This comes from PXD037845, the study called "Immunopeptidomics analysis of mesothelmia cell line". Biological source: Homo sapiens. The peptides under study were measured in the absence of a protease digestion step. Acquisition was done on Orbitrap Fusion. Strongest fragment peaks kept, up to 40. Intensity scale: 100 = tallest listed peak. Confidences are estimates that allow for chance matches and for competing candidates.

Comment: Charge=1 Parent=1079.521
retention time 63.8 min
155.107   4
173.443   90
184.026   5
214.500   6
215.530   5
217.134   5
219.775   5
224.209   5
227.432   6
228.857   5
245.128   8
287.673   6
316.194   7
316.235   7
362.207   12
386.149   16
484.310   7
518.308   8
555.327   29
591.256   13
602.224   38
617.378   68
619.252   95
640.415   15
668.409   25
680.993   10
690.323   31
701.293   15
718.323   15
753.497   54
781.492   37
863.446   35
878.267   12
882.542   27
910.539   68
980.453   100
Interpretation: SEMDRVPFV
P(correct): 99%
Modified residues: none
Molecular formula: C47H74N12O15S
Matched intensity: 36%
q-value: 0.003
Species: Homo sapiens
Observed mass: 1078.514 Da
Matched peaks: 362.21 y3; 617.38 y5; 863.45 y7; 619.25 b5; 718.32 b6; 602.22 b5-NH3; 701.29 b6-NH3; 591.26 a5; 690.32 a6